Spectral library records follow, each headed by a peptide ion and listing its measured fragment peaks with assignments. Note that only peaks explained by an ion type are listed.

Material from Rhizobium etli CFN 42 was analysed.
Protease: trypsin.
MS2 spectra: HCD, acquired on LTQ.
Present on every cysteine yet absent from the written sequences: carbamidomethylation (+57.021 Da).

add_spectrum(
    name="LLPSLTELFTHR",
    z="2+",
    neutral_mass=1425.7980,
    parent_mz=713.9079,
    peak_list={110.072: (8, "immonium H"), 120.081: (10, "immonium F"), 157.097: (4, "internal PS-CO"), 167.082: (4, "internal PS-H2O"), 173.129: (2, "internal SL-CO"), 175.120: (21, "y1"), 185.093: (10, "internal PS"), 199.181: (20, "a2"), 201.124: (5, "internal SL"), 211.144: (3, "internal LP"), 215.140: (4, "internal LT"), 227.177: (8, "b2"), 243.135: (3, "internal EL"), 280.167: (9, "internal LPS-H2O"), 298.177: (6, "internal LPS"), 312.179: (4, "y2"), 399.225: (2, "internal PSLT"), 413.228: (7, "y3"), 528.270: (4, "internal PSLTE"), 552.299: (5, "y9++"), 560.296: (12, "y4"), 591.818: (11, "y10-H2O++"), 600.825: (100, "y10++"), 657.368: (5, "y11++"), 673.382: (14, "y5"), 802.423: (21, "y6"), 903.473: (35, "y7"), 1016.556: (14, "y8"), 1103.589: (21, "y9"), 1200.642: (45, "y10")}
)
Conf.: almost certain